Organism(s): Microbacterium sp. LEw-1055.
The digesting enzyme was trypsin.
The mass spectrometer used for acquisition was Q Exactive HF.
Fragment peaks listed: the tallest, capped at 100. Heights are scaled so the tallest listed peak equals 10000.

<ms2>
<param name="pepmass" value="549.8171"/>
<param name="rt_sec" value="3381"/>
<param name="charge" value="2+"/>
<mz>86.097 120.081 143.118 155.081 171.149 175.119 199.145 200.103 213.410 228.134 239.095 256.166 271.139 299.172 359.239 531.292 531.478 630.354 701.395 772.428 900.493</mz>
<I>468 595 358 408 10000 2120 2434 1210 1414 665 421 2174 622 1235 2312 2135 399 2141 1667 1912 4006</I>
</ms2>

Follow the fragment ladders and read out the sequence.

Since the precursor at m/z 549.8171 has charge 2+, its neutral mass is 1097.620 Da.

y series, C-terminal residue first, counted from water plus a proton (19.018):
y1 175.119: +156.101 = R
y3 359.239: +184.120 = a gap, perhaps A + L/I
y5 531.292: +172.053 = a gap, perhaps D + G
y6 630.354: +99.062 = V
y7 701.395: +71.041 = A
y8 772.428: +71.033 = A
y ion 900.493: +128.065 = a gap, perhaps Q, or A + G
End of the y ladder to MH+: 198.13 = possibly V + V

For the b series, read from the N-terminus and start from a proton (1.007):
b2 199.145: +198.138 = possibly V + V
b3 256.166: +57.021 = G

Given the precursor mass, the b ion at 256.166 and the y ion at 772.428 break bonds that are 71.04 apart: A

The steps fix [gap 198.138]GAAAV[gap 172.053][gap 184.120]R, where a mass stands for residues that they leave open.

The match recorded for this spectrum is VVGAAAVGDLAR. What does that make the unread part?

198.138 = VV (calculated 198.137)
172.053 = GD (calculated 172.048)
184.120 = LA (calculated 184.121)
Total: 1097.619 Da calculated, 1097.620 Da from the precursor.

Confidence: 99%
Assigned peaks:
imm(L/I)	86.097
a2	171.149
y1	175.119
b2	199.145
int. GAA	200.103
int. VGA	228.134
b3	256.166
int. GAAA	271.139
int. VGAA	299.172
y3	359.239
y5	531.292
y6	630.354
y7	701.395
y8	772.428
y10	900.493